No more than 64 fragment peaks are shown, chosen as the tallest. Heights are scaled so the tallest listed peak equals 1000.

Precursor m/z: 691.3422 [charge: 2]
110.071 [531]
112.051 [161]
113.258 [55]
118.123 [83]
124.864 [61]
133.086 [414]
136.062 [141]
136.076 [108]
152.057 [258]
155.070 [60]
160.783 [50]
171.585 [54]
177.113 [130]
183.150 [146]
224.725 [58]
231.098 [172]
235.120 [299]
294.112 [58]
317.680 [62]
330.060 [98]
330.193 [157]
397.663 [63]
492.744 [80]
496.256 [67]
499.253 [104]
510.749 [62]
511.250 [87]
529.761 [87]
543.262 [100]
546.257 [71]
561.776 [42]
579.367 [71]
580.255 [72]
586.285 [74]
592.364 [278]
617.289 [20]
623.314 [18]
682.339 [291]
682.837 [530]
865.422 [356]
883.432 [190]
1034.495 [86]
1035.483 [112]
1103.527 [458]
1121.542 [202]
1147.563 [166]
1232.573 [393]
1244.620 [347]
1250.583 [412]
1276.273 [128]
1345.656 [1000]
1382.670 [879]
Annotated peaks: 499.253 = y4, 586.285 = y5 +S, 1147.563 = y10, 1244.620 = y11 +P, 235.120 = b2 +HP, 883.432 = b8, 510.749 = b9++ +H, 1121.542 = b10 +T, 1250.583 = b11 +E, 330.193 = b3-H2O, 865.422 = b8-H2O, 1103.527 = b10-H2O, 1232.573 = b11-H2O, 682.339 = parent-H2O++, 231.098 = int(TE), 546.257 = int(PIDGY), 110.071 = immonium H, 136.076 = immonium Y
Proposed peptide: HPIDGYLSHTEL, 0.99
Mods: none; Calculated mass: 1380.6674 Da; Mass error: +1.8 ppm; Explained intensity: 44%; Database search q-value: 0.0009; Protein match: SPARC (SPARC, P09486); Taxon: Homo sapiens; Order not fixed by the main ion series: I3-L7

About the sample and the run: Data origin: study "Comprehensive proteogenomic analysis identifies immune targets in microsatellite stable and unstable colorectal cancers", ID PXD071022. Organism of origin: Homo sapiens. Recorded for this sample: material: primary tumor tissue (rectum); clinical group: rectum adenocarcinoma; extract: HLA class I peptides (W6/32 immunoprecipitation). No protease was used to prepare these peptides. Instrument | Orbitrap Ascend.